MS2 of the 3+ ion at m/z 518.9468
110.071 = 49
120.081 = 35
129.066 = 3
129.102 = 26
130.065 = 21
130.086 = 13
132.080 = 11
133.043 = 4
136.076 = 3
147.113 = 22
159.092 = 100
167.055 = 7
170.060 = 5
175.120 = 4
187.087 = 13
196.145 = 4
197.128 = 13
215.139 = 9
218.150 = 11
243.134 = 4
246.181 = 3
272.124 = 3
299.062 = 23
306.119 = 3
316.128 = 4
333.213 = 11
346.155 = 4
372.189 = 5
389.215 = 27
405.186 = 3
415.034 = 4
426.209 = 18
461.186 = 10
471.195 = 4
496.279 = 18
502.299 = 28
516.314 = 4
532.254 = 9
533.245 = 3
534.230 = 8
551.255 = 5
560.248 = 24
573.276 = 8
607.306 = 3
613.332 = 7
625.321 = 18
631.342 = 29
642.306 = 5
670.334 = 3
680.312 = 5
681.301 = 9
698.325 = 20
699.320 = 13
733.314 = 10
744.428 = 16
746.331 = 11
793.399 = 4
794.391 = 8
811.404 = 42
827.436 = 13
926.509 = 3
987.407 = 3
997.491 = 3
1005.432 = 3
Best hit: QVHGEFLLELGNAK (prob. 99%)
Theoretical neutral mass: 1553.8202 Da | Precursor mass error: -1.0 ppm | Intensity explained: 48% | Bond coverage: 8 of 13 | Neutral mass: 1553.819 Da
Annotation:
110.071 → immonium H
811.404 → b(7)
120.081 → immonium F
631.342 → y(6)
502.299 → y(5)
389.215 → y(4)
129.102 → y(1)-H2O
147.113 → y(1)
698.325 → b(6)
744.428 → y(7)
130.086 → y(1)-NH3
218.150 → y(2)
681.301 → b(6)-NH3
215.139 → int. LE-CO
794.391 → b(7)-NH3
534.230 → b(5)-NH3
613.332 → y(6)-H2O
372.189 → y(4)-NH3
680.312 → b(6)-H2O
551.255 → b(5)
243.134 → int. LE
793.399 → b(7)-H2O
533.245 → b(5)-H2O
405.186 → b(4)-NH3
670.334 → a(6)
Likely co-fragmented peptide: KGC[Carbamidomethyl]DVWWEYSVK (3+, m/z 519.58): y(2) 246.181, y(3) 333.213, b(3) 346.155, y(4) 496.279, b(5) 560.248, y(5) 625.321, b(6) 746.331

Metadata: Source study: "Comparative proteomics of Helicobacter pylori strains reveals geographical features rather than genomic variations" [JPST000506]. The sample: organism: Helicobacter pylori. Cleaved with trypsin.